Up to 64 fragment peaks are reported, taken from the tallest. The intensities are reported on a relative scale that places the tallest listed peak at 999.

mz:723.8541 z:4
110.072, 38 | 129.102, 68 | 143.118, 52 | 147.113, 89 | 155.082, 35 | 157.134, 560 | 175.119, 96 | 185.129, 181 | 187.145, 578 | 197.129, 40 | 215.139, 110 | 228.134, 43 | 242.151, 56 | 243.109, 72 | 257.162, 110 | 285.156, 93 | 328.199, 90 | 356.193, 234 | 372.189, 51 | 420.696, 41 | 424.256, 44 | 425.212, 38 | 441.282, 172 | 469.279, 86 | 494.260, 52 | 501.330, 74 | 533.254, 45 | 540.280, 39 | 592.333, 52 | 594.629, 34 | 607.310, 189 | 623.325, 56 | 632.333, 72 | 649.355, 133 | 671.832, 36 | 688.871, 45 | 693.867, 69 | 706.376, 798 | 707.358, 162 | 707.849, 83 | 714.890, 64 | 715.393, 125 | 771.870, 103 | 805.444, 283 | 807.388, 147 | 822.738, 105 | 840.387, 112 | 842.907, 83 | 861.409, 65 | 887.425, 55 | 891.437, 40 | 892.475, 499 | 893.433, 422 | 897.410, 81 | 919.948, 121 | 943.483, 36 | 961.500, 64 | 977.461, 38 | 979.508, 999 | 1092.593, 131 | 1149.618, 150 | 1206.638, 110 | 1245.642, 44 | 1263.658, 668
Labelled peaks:
110.07  H immonium
175.12  y1
187.15  a2
197.13  b2-H2O
215.14  b2
494.26  y8(2+)
501.33  y4
594.63  y16(3+)
607.31  y10(2+)
623.33  b6-NH3
671.83  y11(2+)
707.36  y12(2+)
771.87  y13(2+)
807.39  y14(2+)
822.74  y23(3+)
840.39  b17(2+)
842.91  y15(2+)
891.44  y16(2+)
893.43  y25(3+)
919.95  y17(2+)
977.46  y18(2+)
Interpretation: TLPN[+0.9840]GRDALDGPAAEAEPEHSFDGLRR
Confidence: very likely
PTMs: deamidation on N4; Chemical formula: C122H190N38O44; Theoretical neutral mass: 2891.3798 Da

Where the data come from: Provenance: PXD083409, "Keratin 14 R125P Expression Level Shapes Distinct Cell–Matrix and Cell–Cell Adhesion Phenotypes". Sampled organism(s): Homo sapiens. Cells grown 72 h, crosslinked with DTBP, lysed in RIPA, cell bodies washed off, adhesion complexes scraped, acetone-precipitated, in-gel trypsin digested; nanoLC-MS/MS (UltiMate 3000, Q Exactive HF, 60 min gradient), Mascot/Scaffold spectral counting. The peptides result from digestion with trypsin. For these measurements the instrument was Q Exactive HF.